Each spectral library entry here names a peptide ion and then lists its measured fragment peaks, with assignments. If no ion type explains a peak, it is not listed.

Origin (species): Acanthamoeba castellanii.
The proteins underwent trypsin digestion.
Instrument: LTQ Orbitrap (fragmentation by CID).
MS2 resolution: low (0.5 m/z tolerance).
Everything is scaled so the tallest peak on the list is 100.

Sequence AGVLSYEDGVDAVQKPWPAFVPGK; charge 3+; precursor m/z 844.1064
moz = 301.25 | relInt = 10 | ann = y(3)+
moz = 313.44 | relInt = 3 | ann = a(4)+
moz = 341.33 | relInt = 4 | ann = b(4)+
moz = 400.40 | relInt = 4 | ann = y(4)+
moz = 428.35 | relInt = 4 | ann = b(5)+
moz = 677.59 | relInt = 5 | ann = y(12)++
moz = 702.06 | relInt = 10 | ann = y(19)+++
moz = 713.16 | relInt = 6 | ann = y(13)++
moz = 715.64 | relInt = 8 | ann = y(7)+
moz = 768.75 | relInt = 30 | ann = y(21)+++
moz = 770.80 | relInt = 21 | ann = y(14)++
moz = 835.77 | relInt = 9 | ann = b(8)+
moz = 906.08 | relInt = 17 | ann = y(17)++
moz = 961.75 | relInt = 10 | ann = y(18)-H2O++
moz = 991.74 | relInt = 3 | ann = b(10)+
moz = 1052.03 | relInt = 37 | ann = y(19)++
moz = 1095.79 | relInt = 100 | ann = y(20)++
moz = 1115.91 | relInt = 17 | ann = b(21)++
Probability: 0.99

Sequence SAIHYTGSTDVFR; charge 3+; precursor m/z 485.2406
moz = 322.23 | relInt = 89 | ann = y(2)+
moz = 536.35 | relInt = 100 | ann = y(4)+
moz = 566.90 | relInt = 26 | ann = b(11)++
moz = 637.51 | relInt = 72 | ann = y(5)+
Probability: 0.99

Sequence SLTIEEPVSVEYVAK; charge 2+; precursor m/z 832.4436
moz = 302.17 | relInt = 3 | ann = b(3)+
moz = 397.27 | relInt = 9 | ann = b(4)-H2O+
moz = 415.31 | relInt = 3 | ann = b(4)+
moz = 480.38 | relInt = 6 | ann = y(4)+
moz = 526.37 | relInt = 10 | ann = b(5)-H2O+
moz = 544.29 | relInt = 5 | ann = b(5)+
moz = 609.38 | relInt = 10 | ann = y(5)+
moz = 610.43 | relInt = 5 | ann = y(5)+ isotope
moz = 645.44 | relInt = 4 | ann = a(6)+
moz = 655.36 | relInt = 23 | ann = b(6)-H2O+
moz = 673.36 | relInt = 14 | ann = b(6)+
moz = 674.54 | relInt = 3 | ann = b(6)+ isotope
moz = 681.91 | relInt = 4 | ann = y(12)++
moz = 708.39 | relInt = 5 | ann = y(6)+
moz = 723.55 | relInt = 17 | ann = y(13)-H2O++
moz = 732.59 | relInt = 24 | ann = y(13)++
moz = 795.57 | relInt = 11 | ann = y(7)+
moz = 823.49 | relInt = 5 | ann = p-H2O++
moz = 869.51 | relInt = 6 | ann = b(8)+
moz = 956.56 | relInt = 3 | ann = b(9)+
moz = 991.60 | relInt = 100 | ann = y(9)+
moz = 992.56 | relInt = 47 | ann = y(9)+ isotope
moz = 1055.65 | relInt = 3 | ann = b(10)+
moz = 1120.61 | relInt = 31 | ann = y(10)+
moz = 1121.70 | relInt = 17 | ann = y(10)+ isotope
moz = 1166.65 | relInt = 3 | ann = b(11)-H2O+
moz = 1249.68 | relInt = 45 | ann = y(11)+
moz = 1250.65 | relInt = 22 | ann = y(11)+ isotope
moz = 1362.79 | relInt = 10 | ann = y(12)+
moz = 1463.78 | relInt = 4 | ann = y(13)+
Probability: 0.99

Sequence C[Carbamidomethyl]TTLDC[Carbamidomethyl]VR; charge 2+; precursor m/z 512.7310
moz = 175.09 | relInt = 6 | ann = y(1)+
moz = 234.24 | relInt = 9 | ann = a(2)+
moz = 262.14 | relInt = 9 | ann = b(2)+
moz = 274.24 | relInt = 4 | ann = y(2)+
moz = 345.15 | relInt = 5 | ann = b(3)-H2O+
moz = 434.37 | relInt = 8 | ann = y(3)+
moz = 503.89 | relInt = 100 | ann = p-H2O++
moz = 549.27 | relInt = 26 | ann = y(4)+
moz = 550.28 | relInt = 11 | ann = y(4)+ isotope
moz = 591.32 | relInt = 5 | ann = b(5)+
moz = 662.48 | relInt = 16 | ann = y(5)+
moz = 763.50 | relInt = 38 | ann = y(6)+
moz = 764.51 | relInt = 13 | ann = y(6)+ isotope
Probability: 0.99